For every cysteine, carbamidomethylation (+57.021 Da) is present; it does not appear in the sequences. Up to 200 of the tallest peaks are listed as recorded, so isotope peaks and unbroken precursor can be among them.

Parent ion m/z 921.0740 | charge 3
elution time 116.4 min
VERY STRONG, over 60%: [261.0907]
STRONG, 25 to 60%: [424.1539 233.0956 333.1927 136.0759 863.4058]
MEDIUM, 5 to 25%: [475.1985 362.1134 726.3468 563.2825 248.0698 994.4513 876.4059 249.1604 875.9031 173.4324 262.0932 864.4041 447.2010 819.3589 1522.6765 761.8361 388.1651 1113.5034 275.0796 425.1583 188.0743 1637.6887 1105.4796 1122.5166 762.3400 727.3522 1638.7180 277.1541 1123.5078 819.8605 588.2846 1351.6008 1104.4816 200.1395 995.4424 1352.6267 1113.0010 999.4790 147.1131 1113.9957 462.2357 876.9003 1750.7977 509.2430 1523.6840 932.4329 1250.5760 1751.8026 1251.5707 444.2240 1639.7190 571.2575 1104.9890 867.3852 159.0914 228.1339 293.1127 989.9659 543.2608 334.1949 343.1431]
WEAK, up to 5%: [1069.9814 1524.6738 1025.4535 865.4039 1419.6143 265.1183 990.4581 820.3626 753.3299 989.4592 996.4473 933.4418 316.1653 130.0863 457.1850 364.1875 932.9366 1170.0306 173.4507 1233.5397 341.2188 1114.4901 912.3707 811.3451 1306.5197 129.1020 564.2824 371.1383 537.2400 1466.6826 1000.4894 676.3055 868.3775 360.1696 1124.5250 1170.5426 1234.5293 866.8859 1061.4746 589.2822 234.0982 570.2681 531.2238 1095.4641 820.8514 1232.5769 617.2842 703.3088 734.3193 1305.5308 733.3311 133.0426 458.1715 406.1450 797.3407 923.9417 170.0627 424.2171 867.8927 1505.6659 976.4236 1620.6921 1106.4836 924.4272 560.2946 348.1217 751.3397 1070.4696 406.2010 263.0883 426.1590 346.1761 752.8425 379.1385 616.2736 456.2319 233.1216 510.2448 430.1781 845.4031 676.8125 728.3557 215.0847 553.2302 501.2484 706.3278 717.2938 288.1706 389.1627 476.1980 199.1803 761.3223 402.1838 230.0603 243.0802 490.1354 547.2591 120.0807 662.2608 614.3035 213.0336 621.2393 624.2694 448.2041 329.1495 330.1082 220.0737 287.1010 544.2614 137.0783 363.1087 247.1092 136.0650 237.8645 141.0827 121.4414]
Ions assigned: 147.1131 (y1 +K); 333.1927 (y2 +W); 462.2357 (y3 +E); 563.2825 (y4 +T); 726.3468 (y5 +Y); 863.4058 (y6 +H); 994.4513 (y7 +M); 1122.5166 (y8 +Q); 1250.5760 (y9 +Q); 1351.6008 (y10 +T); 676.3055 (y10(2+)); 733.3311 (y11(2+) +N); 1522.6765 (y12 +G); 761.8361 (y12(2+)); 1637.6887 (y13 +N[Deamidated]); 819.3589 (y13(2+)); 1750.7977 (y14 +L); 875.9031 (y14(2+)); 932.4329 (y15(2+) +I); 989.4592 (y16(2+) +N); 1113.0010 (y18(2+) +SC); 261.0907 (b2 +ME); 424.1539 (b3 +Y); 537.2400 (b4 +L); 624.2694 (b5 +S); 1124.5250 (b9); 129.1020 (y1-H2O); 130.0863 (y1-NH3); 316.1653 (y2-NH3); 444.2240 (y3-H2O); 845.4031 (y6-H2O); 976.4236 (y7-H2O); 1104.4816 (y8-H2O); 1105.4796 (y8-NH3); 1232.5769 (y9-H2O); 1233.5397 (y9-NH3); 617.2842 (y9-NH3(2+)); 1505.6659 (y12-NH3); 752.8425 (y12-H2O(2+)); 753.3299 (y12-NH3(2+)); 1620.6921 (y13-NH3); 866.8859 (y14-H2O(2+)); 867.3852 (y14-NH3(2+)); 923.9417 (y15-NH3(2+)); 243.0802 (b2-H2O); 406.1450 (b3-H2O); 233.0956 (a2); 509.2430 (a4); 200.1395 (NI-CO internal); 220.0737 (SC-CO internal); 228.1339 (NI internal); 230.0603 (SC-H2O internal); 247.1092 (YT-H2O internal); 248.0698 (SC internal); 249.1604 (YL-CO internal); 265.1183 (YT internal); 275.0796 (CN internal); 277.1541 (YL internal); 287.1010 (N[Deamidated]GN internal); 293.1127 (EY internal); 341.2188 (NIL internal); 346.1761 (YLS-H2O internal); 362.1134 (SCN internal); 364.1875 (YLS internal); 388.1651 (CNI internal); 406.2010 (EYL internal); 475.1985 (LSCN internal); 501.2484 (CNIL internal); 531.2238 (HYTE internal); 133.0426 (imm. C(cam)); 136.0759 (imm. Y); 159.0914 (imm. W); 137.0783 (imm. Y 13C); 234.0982 (a2 13C); 262.0932 (b2 13C); 334.1949 (y2 13C); 425.1583 (b3 13C); 426.1590 (b3 13C2); 476.1980 (LSCN internal 13C); 510.2448 (a4 13C); 564.2824 (y4 13C); 676.8125 (y10(2+) 13C); 727.3522 (y5 13C); 728.3557 (y5 13C2); 762.3400 (y12(2+) 13C); 819.8605 (y13(2+) 13C); 820.3626 (y13(2+) 13C2); 864.4041 (y6 13C); 865.4039 (y6 13C2); 867.8927 (y14-NH3(2+) 13C); 876.4059 (y14(2+) 13C); 876.9003 (y14(2+) 13C2); 932.9366 (y15(2+) 13C); 933.4418 (y15(2+) 13C2); 989.9659 (y16(2+) 13C); 1106.4836 (y8-NH3 13C); 1113.5034 (y18(2+) 13C); 1113.9957 (y18(2+) 13C2); 1114.4901 (y18(2+) 13C3); 1251.5707 (y9 13C); 1523.6840 (y12 13C); 1751.8026 (y14 13C)
Ranking:
#1 MEYLSCNILN[Deamidated]GNTQQMHYTEWK [almost certain]
Chemical formula: C119H177N31O39S3
Mass error: +0.7 ppm
Share of listed intensity explained: 75%
Backbone bonds with an ion: 20 of 21
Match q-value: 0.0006
Protein match: X-linked retinitis pigmentosa GTPase regulator-interacting protein 1 (Rpgrip1, Q9EPQ2)
Organism: Mus musculus
Precursor neutral mass: 2760.200 Da
Order not shown by the fragments: M1-E2

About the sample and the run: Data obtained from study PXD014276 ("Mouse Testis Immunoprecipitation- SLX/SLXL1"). In terms of species, the sample is from Mus musculus. The protease used was trypsin. The spectra were recorded with HCD fragmentation.